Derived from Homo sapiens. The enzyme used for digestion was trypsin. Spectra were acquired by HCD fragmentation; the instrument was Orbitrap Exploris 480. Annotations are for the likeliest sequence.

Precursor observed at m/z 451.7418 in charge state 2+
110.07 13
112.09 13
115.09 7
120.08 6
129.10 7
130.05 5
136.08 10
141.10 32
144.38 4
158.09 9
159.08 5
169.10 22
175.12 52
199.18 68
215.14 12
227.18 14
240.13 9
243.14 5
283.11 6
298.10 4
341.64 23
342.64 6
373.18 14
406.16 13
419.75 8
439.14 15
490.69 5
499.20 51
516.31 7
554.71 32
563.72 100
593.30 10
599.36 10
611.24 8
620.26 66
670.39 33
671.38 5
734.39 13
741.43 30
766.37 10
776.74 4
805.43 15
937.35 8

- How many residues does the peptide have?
  Residue count: 8.

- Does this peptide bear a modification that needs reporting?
  Yes: oxidation on M4.

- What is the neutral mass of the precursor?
  The neutral mass is 901.469 Da, from (m/z − 1.00728) × 2.

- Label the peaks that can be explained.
  y1 +R = 175.12, y4 +LVE = 516.31, y6 +AM[Oxidation] = 734.39, y7 +A = 805.43, b2 +PA = 169.10, b3 +A = 240.13, y1-17 = 158.09, y5-64 = 599.36, y6-64 = 670.39, y7-64 = 741.43, a2 = 141.10, precursor-64(2+) = 419.75, imm R-17 = 112.09

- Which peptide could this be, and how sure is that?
  PAAM[Oxidation]LVER (prob. 0.99)